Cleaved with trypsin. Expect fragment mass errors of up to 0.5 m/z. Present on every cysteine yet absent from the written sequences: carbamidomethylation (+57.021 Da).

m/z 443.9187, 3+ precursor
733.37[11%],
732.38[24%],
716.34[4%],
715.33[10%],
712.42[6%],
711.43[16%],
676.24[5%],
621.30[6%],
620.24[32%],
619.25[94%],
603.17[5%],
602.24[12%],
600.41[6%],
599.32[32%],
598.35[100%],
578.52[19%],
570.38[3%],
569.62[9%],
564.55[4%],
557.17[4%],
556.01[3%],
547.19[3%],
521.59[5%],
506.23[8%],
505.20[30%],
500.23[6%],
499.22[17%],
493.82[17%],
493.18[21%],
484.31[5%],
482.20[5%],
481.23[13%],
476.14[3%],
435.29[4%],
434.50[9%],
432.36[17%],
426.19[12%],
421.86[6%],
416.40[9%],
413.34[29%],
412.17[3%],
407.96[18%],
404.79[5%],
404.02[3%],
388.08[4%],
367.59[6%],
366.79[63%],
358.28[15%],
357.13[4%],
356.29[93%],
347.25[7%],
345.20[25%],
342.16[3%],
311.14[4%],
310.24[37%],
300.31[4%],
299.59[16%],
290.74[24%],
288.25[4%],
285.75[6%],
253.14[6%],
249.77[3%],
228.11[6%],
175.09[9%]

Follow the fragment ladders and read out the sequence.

The precursor, m/z 443.9187 with charge state 3+, has neutral mass 1328.734 Da.

The y ions, taken from the C-terminus, build up from water plus a proton (19.018):
y1 175.09: +156.07 = R
y2 288.25: +113.16 = L/I
y3 345.20: +56.95 = G
y4 505.20: +160.00 = C(+57.02)
y5 619.25: +114.05 = N
y6 732.38: +113.13 = L/I
What remains between the final y ion and the whole peptide (MH+)? 597.36 = a gap, left open

b ions in order from the N-terminus, measured from a proton (1.007):
b? 412.17: +411.16 = a gap, left open
b? 499.22: +87.05 = S
b? 598.35: +99.13 = V
b? 711.43: +113.08 = L/I

What the steps support is [gap 411.16]SVLNCGLR; they leave the rest open. Mass does not tell L from I, so L stands for either.

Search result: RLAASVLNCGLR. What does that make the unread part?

RLAA weighs 411.259, for the gap of 411.16.
The peptide's calculated mass is 1328.735 Da.

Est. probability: 99%
Peak assignments: {"y1+": 175.09, "y2+": 288.25, "b6-H2O++": 290.74, "b6++": 299.59, "y5++": 310.24, "y3+": 345.20, "b7++": 356.29, "y6++": 366.79, "b4+": 412.17, "b8++": 413.34, "y7++": 416.40, "b5-H2O+": 481.23, "b9++": 493.18, "b5+": 499.22, "b5+ isotope": 500.23, "y4+": 505.20, "y4+ isotope": 506.23, "b11++ or y11-H2O++": 578.52, "b6+": 598.35, "b6+ isotope": 599.32, "y5-NH3+": 602.24, "y5-NH3+ isotope": 603.17, "y5+": 619.25, "y5+ isotope": 620.24, "b7+": 711.43, "b7+ isotope": 712.42, "y6-NH3+": 715.33, "y6-NH3+ isotope": 716.34, "y6+": 732.38, "y6+ isotope": 733.37}